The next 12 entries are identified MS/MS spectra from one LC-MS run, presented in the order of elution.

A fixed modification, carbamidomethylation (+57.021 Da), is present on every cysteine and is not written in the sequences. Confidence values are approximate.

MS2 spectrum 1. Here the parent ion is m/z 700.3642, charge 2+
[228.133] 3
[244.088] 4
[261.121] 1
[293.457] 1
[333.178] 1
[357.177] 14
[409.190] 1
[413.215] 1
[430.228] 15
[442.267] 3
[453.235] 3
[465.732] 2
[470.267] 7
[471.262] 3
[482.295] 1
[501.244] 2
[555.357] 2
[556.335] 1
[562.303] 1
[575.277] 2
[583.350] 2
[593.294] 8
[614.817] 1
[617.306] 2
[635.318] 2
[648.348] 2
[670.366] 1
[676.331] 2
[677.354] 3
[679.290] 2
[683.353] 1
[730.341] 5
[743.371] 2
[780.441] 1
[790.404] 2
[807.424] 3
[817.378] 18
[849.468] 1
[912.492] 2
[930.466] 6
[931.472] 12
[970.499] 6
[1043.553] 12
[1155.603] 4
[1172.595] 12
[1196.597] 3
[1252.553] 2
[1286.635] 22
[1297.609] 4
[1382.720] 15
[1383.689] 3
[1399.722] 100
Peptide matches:
* INELISHYPEGK, probability 0.99
Formula: C63H98N16O20
Explained peaks: {"228.133": "b2", "261.121": "int(YP)", "333.178": "y3", "357.177": "b3", "409.190": "y7^2", "430.228": "y4", "442.267": "a4", "453.235": "b4-NH3", "465.732": "y8^2", "470.267": "b4", "501.244": "int(ISHY)", "575.277": "y5-H2O", "583.350": "b5", "593.294": "y5", "635.318": "y11-NH3^2", "670.366": "b6", "730.341": "y6", "790.404": "b7-NH3", "807.424": "b7", "817.378": "y7", "930.466": "y8", "970.499": "b8", "1043.553": "y9", "1172.595": "y10", "1196.597": "b10", "1286.635": "y11", "1399.722": "parent"}

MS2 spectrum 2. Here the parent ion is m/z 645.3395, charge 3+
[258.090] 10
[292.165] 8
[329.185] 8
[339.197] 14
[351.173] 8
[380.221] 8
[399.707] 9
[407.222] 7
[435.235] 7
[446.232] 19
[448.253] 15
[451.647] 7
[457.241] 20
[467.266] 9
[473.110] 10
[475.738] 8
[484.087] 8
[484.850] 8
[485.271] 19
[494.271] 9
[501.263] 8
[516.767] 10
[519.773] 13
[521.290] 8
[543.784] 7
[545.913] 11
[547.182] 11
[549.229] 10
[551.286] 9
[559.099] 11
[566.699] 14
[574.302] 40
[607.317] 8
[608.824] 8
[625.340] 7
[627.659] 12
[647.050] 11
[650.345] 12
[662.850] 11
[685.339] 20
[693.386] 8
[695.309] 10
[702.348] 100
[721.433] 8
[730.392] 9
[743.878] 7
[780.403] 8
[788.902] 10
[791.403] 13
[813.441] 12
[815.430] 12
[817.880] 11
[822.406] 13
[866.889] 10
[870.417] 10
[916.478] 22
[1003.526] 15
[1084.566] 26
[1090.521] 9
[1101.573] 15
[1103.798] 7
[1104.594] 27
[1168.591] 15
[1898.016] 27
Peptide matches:
* KSPTAPFTTSTLQQEAAR, probability 0.90
Formula: C83H136N24O29 | Source protein: DNA topoisomerase 1 (topA, A0A1M5FPT6) | Protein positions: 250-267
Explained peaks: {"399.707": "y7-NH3^2", "446.232": "y4", "457.241": "b9-H2O^2", "485.271": "b5", "702.348": "y6", "815.430": "y7", "916.478": "y8"}

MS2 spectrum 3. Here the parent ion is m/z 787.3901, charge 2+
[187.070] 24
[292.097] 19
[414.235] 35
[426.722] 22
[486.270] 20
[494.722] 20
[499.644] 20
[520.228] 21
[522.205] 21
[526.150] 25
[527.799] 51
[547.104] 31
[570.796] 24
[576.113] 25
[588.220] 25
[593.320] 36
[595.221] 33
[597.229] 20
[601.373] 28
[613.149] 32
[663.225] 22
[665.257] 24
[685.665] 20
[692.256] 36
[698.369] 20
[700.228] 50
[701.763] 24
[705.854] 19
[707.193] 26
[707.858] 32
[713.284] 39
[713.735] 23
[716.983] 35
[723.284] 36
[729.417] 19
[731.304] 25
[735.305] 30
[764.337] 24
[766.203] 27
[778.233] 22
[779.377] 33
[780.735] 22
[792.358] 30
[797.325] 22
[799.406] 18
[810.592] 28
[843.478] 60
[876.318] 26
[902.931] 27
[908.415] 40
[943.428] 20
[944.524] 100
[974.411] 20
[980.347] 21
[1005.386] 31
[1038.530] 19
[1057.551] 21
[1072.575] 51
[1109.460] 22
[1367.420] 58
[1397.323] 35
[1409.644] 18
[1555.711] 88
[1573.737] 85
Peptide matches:
* [Gln->pyro-Glu]-QENFQTNQGIQGVK, probability 0.90
Formula: C67H104N20O24 | Source protein: Protein BatD (Fjoh_0718, A5FM10) | Protein positions: 467-480
Explained peaks: {"414.235": "y4-NH3", "527.799": "y10-H2O^2", "601.373": "y6", "713.284": "b6-H2O", "729.417": "y7", "731.304": "b6", "843.478": "y8", "944.524": "y9", "1072.575": "y10", "1409.644": "b13-H2O"}

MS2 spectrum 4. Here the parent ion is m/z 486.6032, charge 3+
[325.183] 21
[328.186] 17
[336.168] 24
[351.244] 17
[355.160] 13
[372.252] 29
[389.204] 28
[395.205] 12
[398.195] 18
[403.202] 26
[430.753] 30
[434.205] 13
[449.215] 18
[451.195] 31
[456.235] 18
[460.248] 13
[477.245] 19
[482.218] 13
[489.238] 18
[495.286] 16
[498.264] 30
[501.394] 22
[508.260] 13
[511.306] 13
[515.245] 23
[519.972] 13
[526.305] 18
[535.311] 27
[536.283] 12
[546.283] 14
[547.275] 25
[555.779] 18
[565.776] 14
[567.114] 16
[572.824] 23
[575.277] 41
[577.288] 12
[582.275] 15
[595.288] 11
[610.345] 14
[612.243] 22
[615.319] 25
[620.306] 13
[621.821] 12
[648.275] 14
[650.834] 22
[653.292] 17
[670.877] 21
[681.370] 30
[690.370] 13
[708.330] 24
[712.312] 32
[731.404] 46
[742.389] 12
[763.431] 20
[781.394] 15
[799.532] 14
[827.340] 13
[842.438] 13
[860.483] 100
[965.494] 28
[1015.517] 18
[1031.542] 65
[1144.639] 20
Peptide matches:
* VVDIGNPDIYKPK, probability 0.90
Formula: C67H108N16O20 | Source protein: Molecular chaperone HSP90 family-like protein (Fjoh_2572, A5FGS4) | Protein positions: 157-169
Explained peaks: {"328.186": "int(VDI)", "430.753": "y7^2", "572.824": "y10^2", "621.821": "y11-NH3^2", "670.877": "y12-H2O^2", "763.431": "y6", "860.483": "y7", "1031.542": "y9", "1144.639": "y10"}

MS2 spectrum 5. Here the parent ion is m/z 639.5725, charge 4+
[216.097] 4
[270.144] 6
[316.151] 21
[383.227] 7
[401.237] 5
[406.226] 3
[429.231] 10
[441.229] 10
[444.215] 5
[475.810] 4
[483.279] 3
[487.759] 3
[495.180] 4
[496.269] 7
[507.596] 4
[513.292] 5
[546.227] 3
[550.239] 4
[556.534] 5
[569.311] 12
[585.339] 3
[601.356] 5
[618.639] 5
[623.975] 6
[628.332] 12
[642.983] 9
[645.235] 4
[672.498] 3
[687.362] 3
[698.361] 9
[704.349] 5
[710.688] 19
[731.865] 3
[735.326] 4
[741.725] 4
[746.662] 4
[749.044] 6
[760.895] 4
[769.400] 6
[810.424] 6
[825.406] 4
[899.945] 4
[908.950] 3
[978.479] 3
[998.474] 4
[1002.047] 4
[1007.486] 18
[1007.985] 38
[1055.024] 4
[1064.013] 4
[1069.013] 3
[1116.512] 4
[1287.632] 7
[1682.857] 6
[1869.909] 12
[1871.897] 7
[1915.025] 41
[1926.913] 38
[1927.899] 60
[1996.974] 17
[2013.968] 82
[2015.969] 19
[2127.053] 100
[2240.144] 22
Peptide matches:
* SDIILSGADYQHTETLLEKEHR, probability 0.99
Formula: C110H175N31O39 | Source protein: Phytoene desaturase (SAMN05444388_10339, A0A1M5KE73) | Protein positions: 267-288
Explained peaks: {"216.097": "int(SGA)", "316.151": "b3", "401.237": "a4", "406.226": "y6^2", "429.231": "b4", "507.596": "y12^3", "513.292": "y8^2", "569.311": "y4", "623.975": "y15^3", "628.332": "y10^2", "642.983": "y16^3", "698.361": "y5", "760.895": "y12^2", "899.945": "y14^2", "998.474": "y17-H2O^2", "1007.486": "y17^2", "1007.985": "y17^2+i", "1055.024": "y18-H2O^2", "1869.909": "y15", "1926.913": "y16", "2013.968": "y17", "2127.053": "y18", "2240.144": "y19"}

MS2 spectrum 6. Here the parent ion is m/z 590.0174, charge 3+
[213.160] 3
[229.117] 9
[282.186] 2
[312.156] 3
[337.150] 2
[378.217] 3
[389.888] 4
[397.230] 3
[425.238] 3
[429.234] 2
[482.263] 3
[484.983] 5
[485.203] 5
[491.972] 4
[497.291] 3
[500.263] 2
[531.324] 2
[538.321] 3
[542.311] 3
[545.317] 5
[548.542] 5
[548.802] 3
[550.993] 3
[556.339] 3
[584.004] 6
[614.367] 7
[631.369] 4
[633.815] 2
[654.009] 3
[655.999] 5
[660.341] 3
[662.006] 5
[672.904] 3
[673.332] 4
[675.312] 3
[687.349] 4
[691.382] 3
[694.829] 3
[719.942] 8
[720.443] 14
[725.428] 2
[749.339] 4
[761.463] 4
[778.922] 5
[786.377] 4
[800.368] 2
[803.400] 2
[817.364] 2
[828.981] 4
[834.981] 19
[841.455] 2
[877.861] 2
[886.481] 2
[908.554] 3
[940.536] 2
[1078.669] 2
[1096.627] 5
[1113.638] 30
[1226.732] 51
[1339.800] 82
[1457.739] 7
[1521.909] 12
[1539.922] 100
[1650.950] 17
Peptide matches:
* VETVLLPIRDGLTVSR, probability 0.90
Formula: C78H138N22O24
Explained peaks: {"213.160": "int(VL)", "229.117": "b2", "312.156": "b3-H2O", "429.234": "b4", "542.311": "b5", "548.802": "y10-NH3^2", "584.004": "parent-H2O^3", "614.367": "y6-H2O", "719.942": "y13^2", "761.463": "y14-H2O^2", "834.981": "y15^2", "886.481": "y8-NH3", "1096.627": "y10-NH3", "1113.638": "y10", "1226.732": "y11", "1339.800": "y12", "1521.909": "y14-H2O", "1539.922": "y14", "1650.950": "y15-H2O"}

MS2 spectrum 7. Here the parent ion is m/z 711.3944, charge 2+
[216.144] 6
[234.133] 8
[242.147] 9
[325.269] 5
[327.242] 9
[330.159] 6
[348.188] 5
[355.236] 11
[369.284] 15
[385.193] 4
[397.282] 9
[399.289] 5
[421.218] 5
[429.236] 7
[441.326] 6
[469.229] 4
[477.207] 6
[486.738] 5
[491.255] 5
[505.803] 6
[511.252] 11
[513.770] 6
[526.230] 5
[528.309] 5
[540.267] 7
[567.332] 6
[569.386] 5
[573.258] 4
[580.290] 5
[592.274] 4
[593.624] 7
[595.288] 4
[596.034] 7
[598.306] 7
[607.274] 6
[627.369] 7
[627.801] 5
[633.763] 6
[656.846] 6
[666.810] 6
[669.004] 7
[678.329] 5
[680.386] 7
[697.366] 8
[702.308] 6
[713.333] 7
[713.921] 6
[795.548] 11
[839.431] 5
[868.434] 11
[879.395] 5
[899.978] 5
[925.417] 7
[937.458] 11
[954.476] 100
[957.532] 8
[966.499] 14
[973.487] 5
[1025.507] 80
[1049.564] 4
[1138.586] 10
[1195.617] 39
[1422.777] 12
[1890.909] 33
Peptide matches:
* LIGIAPFAQYNSK, probability 0.99
Formula: C67H104N16O18 | Source protein: Glycosyltransferase family 9 (Fjoh_1046, A5FL36) | Protein positions: 171-183
Explained peaks: {"348.188": "y3", "355.236": "int(IGIA)", "369.284": "a4", "397.282": "b4", "469.229": "y8-NH3^2", "477.207": "int(AQYN)", "511.252": "y4", "598.306": "y11^2", "954.476": "y8", "1025.507": "y9", "1138.586": "y10", "1195.617": "y11"}

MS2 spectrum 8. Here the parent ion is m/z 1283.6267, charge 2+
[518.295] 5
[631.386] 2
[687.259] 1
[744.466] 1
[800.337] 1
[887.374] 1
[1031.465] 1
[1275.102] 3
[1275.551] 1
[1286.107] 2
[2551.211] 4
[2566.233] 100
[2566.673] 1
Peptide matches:
* DGTSYYLSGSYLNNEGTIINSGLK, probability 0.90
Formula: C112H172N28O41 | Source protein: TonB-linked outer membrane protein, SusC/RagA family (SAMN05444388_102529, A0A1M5JH18) | Protein positions: 349-372
Explained peaks: {"518.295": "y5", "631.386": "y6", "687.259": "b6", "744.466": "y7", "800.337": "b7", "887.374": "b8", "1275.102": "parent-NH3^2", "2566.233": "parent"}

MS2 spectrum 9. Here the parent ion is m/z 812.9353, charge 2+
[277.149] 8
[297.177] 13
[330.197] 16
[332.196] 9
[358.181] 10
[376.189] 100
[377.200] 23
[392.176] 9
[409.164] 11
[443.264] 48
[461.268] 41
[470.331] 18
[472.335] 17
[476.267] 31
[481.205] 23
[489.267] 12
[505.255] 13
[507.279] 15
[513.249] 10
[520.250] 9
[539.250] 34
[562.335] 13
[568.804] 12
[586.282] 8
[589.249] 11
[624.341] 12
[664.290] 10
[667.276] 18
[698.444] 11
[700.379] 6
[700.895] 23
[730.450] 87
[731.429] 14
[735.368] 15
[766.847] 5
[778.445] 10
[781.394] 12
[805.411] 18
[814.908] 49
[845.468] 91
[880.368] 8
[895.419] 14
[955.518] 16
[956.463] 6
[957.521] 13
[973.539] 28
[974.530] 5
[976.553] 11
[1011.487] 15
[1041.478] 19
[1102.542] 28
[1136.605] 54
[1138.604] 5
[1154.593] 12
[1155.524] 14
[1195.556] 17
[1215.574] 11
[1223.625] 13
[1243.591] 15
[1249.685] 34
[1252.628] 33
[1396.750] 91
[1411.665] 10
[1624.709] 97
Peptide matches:
* IDFIYQDPYPILK, probability 0.99
Formula: C80H117N15O21
Explained peaks: {"358.181": "b3-H2O", "376.189": "b3", "470.331": "y4", "489.267": "b4", "539.250": "int(DFIY)", "568.804": "y9^2", "730.450": "y6", "845.468": "y7", "895.419": "b7", "955.518": "y8-H2O", "973.539": "y8", "1136.605": "y9", "1155.524": "b9", "1249.685": "y10", "1396.750": "y11"}

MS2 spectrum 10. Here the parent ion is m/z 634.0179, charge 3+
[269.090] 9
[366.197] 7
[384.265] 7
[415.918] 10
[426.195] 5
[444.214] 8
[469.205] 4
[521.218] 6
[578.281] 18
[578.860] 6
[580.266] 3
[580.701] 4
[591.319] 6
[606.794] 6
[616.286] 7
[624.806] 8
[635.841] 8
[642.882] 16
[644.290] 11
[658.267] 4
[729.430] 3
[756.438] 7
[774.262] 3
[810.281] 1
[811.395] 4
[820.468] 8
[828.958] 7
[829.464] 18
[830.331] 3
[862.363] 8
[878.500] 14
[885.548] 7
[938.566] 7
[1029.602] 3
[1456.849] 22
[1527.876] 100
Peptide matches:
* GSVEAATEAAKNEVLGLLK, probability 0.90
Formula: C82H142N22O29 | Source protein: Chaperone protein ClpB (clpB, A5FED1) | Protein positions: 732-750
Explained peaks: {"426.195": "b5-H2O", "444.214": "b5", "616.286": "b7", "642.882": "y12^2", "828.958": "y16^2", "878.500": "y17^2", "885.548": "y8", "1456.849": "y14", "1527.876": "y15"}

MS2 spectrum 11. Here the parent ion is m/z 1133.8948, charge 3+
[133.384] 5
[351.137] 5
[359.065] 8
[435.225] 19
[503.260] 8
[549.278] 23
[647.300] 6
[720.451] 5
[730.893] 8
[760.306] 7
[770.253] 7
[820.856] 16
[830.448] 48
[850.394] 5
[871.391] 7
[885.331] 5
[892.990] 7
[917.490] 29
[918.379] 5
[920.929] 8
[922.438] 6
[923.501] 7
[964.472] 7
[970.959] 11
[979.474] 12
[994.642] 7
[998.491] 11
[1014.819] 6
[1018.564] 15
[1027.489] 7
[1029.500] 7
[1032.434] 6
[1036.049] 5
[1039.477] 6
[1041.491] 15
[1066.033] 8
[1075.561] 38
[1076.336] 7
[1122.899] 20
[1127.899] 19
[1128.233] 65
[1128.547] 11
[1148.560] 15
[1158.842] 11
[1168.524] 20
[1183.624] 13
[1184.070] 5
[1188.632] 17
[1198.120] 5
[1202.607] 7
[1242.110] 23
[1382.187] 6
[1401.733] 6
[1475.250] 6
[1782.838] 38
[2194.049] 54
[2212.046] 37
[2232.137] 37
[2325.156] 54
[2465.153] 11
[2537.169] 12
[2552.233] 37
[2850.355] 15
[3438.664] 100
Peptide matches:
* IGFTTNSNYAVTNGDNIGTGTILGTSPLANPYR, probability 0.90
Formula: C148H231N41O51 | Source protein: TonB-linked outer membrane protein, SusC/RagA family (SAMN05444388_11739, A0A1M5VFT2) | Protein positions: 355-387
Explained peaks: {"435.225": "int(YAVT)", "549.278": "y4", "830.448": "y7", "917.490": "y8", "1066.033": "y21^2", "1075.561": "y10", "1127.899": "parent-H2O^3", "1128.233": "parent-NH3^3", "1188.632": "y11", "1782.838": "b17", "2194.049": "b22-H2O", "2212.046": "b22", "2232.137": "y22", "2325.156": "b23", "2465.153": "b25-H2O", "2552.233": "b26-H2O"}

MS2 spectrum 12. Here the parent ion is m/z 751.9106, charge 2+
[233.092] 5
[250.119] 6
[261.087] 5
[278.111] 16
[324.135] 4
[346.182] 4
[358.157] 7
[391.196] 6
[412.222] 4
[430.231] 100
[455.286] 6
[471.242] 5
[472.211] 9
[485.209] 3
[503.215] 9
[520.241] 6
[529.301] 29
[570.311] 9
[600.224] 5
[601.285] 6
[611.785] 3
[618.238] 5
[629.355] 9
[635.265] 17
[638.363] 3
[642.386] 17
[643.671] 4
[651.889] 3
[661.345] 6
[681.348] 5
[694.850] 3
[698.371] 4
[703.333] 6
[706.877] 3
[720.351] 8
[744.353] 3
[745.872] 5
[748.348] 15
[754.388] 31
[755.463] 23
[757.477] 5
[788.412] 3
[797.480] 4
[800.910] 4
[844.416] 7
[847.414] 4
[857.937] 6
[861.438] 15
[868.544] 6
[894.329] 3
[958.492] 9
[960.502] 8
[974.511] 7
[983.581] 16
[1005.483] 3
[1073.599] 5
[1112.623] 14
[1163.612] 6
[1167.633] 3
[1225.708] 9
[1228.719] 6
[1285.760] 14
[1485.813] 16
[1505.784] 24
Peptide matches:
* YNLEDIILVPEGK, probability 0.99
Formula: C69H111N15O22 | Source protein: L-threonine dehydratase (ilvA, A5FIN1) | Protein positions: 250-262
Explained peaks: {"250.119": "a2", "261.087": "b2-NH3", "278.111": "b2", "391.196": "b3", "412.222": "y4-H2O", "430.231": "y4", "455.286": "int(DIIL)", "503.215": "b4-NH3", "520.241": "b4", "529.301": "y5", "618.238": "b5-NH3", "635.265": "b5", "642.386": "y6", "748.348": "b6", "755.463": "y7", "844.416": "b7-NH3", "861.438": "b7", "868.544": "y8", "974.511": "b8", "983.581": "y9", "1073.599": "b9", "1112.623": "y10", "1225.708": "y11"}

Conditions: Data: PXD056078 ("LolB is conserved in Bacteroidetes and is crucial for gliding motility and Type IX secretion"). This sample is of Flavobacterium johnsoniae origin. Peptides were generated by digestion with trypsin. Spectra were acquired on timsTOF Pro.